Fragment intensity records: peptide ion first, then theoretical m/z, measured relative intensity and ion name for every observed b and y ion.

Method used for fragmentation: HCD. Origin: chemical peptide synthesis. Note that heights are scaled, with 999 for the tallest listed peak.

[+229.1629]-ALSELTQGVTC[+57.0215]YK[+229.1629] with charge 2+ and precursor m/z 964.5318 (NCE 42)
BEGIN PEAKS
#1 301.207;999 = b1
#2 376.276;330 = y1
#3 414.291;390 = b2
#4 501.323;280 = b3
#5 539.339;140 = y2
#6 630.366;430 = b4
#7 699.370;90 = y3
#8 743.450;160 = b5
#9 800.417;100 = y4
#10 844.498;70 = b6
#11 899.486;20 = y5
#12 956.507;50 = y6
#13 972.556;30 = b7
#14 1029.578;60 = b8
#15 1084.566;20 = y7
#16 1128.646;10 = b9
#17 1185.614;20 = y8
END PEAKS

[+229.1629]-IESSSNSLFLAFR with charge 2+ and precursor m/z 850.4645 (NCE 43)
BEGIN PEAKS
#1 175.119;999 = y1
#2 322.187;210 = y2
#3 343.254;619 = b1
#4 393.224;230 = y3
#5 472.297;509 = b2
#6 506.309;150 = y4
#7 559.329;200 = b3
#8 646.361;230 = b4
#9 653.377;110 = y5
#10 733.393;200 = b5
#11 766.461;70 = y6
#12 847.436;310 = b6
#13 853.493;80 = y7
#14 934.468;529 = b7
#15 967.536;50 = y8
#16 1047.552;260 = b8
#17 1054.568;70 = y9
#18 1141.600;80 = y10
#19 1194.620;120 = b9
#20 1228.632;190 = y11
#21 1307.704;30 = b10
#22 1357.675;150 = y12
#23 1378.742;10 = b11
#24 1525.810;70 = b12
END PEAKS

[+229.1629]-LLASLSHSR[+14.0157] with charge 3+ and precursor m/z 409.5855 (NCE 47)
BEGIN PEAKS
#1 189.135;260 = y1
#2 207.116;110 = y3(2+)
#3 250.632;20 = y4(2+)
#4 276.167;270 = y2
#5 343.254;999 = b1
#6 413.226;90 = y3
#7 456.338;729 = b2
#8 500.258;150 = y4
#9 527.375;360 = b3
#10 613.342;20 = y5
#11 614.407;80 = b4
END PEAKS

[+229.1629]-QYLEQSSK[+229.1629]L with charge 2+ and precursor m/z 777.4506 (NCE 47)
BEGIN PEAKS
#1 358.229;999 = b1
#2 489.360;100 = y2
#3 521.292;519 = b2
#4 576.392;90 = y3
#5 634.376;220 = b3
#6 663.424;110 = y4
#7 763.419;170 = b4
#8 791.482;40 = y5
#9 891.477;70 = b5
#10 920.525;40 = y6
#11 978.509;20 = b6
#12 1033.609;20 = y7
END PEAKS

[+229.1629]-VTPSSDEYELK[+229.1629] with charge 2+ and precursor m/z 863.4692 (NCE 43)
BEGIN PEAKS
#1 329.239;999 = b1
#2 376.276;589 = y1
#3 430.286;519 = b2
#4 489.360;420 = y2
#5 614.371;50 = b4
#6 618.402;150 = y3
#7 701.403;20 = b5
#8 781.466;140 = y4
#9 816.430;160 = b6
#10 910.508;110 = y5
#11 945.473;120 = b7
#12 1025.535;30 = y6
#13 1108.536;40 = b8
#14 1112.567;40 = y7
#15 1199.599;50 = y8
#16 1237.579;50 = b9
#17 1296.652;100 = y9
#18 1397.700;20 = y10
END PEAKS

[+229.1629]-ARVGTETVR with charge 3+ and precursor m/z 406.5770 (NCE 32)
BEGIN PEAKS
#1 175.119;999 = y1
#2 229.158;250 = b2(2+)
#3 274.187;90 = y2
#4 301.207;70 = b1
#5 357.727;70 = b5(2+)
#6 375.235;470 = y3
#7 422.248;559 = b6(2+)
#8 472.772;819 = b7(2+)
#9 504.278;420 = y4
#10 522.306;390 = b8(2+)
#11 605.325;250 = y5
#12 662.347;480 = y6
#13 761.415;250 = y7
#14 843.489;60 = b6
#15 944.536;90 = b7
END PEAKS

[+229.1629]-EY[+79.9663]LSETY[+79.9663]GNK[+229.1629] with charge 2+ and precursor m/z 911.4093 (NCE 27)
BEGIN PEAKS
#1 359.213;919 = b1
#2 376.276;999 = y1
#3 490.319;270 = y2
#4 547.340;749 = y3
#5 602.242;749 = b2
#6 715.327;989 = b3
#7 790.370;370 = y4
#8 802.359;310 = b4
#9 891.417;999 = y5
#10 931.401;679 = b5
#11 1020.460;170 = y6
#12 1032.449;210 = b6
#13 1107.492;759 = y7
#14 1220.576;420 = y8
#15 1275.479;150 = b7
#16 1446.543;360 = b9
#17 1463.606;310 = y9
END PEAKS

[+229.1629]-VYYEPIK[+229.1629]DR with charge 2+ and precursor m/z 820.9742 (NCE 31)
BEGIN PEAKS
#1 175.119;819 = y1
#2 329.239;889 = b1
#3 429.274;80 = y5(2+)
#4 492.302;370 = b2
#5 575.327;50 = y7(2+)
#6 647.404;50 = y3
#7 655.365;250 = b3
#8 656.859;140 = y8(2+)
#9 676.405;40 = b7(2+)
#10 733.918;909 = b8(2+)
#11 784.408;769 = b4
#12 857.541;859 = y5
#13 986.583;260 = y6
#14 994.545;40 = b6
#15 1149.646;420 = y7
#16 1312.710;999 = y8
#17 1466.830;659 = b8
END PEAKS

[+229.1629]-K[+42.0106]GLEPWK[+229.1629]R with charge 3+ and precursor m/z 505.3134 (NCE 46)
BEGIN PEAKS
#1 175.119;629 = y1
#2 200.642;90 = b1(2+)
#3 229.152;10 = b2(2+)
#4 266.692;30 = y2(2+)
#5 359.732;20 = y3(2+)
#6 400.276;450 = b1
#7 408.258;559 = y4(2+)
#8 457.297;999 = b2
#9 472.779;30 = y5(2+)
#10 529.321;20 = y6(2+)
#11 532.377;20 = y2
#12 557.832;70 = y7(2+)
#13 570.381;529 = b3
#14 670.411;40 = b7(2+)
#15 699.424;420 = b4
#16 718.456;20 = y3
#17 796.477;20 = b5
#18 815.509;110 = y4
#19 944.552;20 = y5
#20 982.556;20 = b6
#21 1114.657;70 = y7
END PEAKS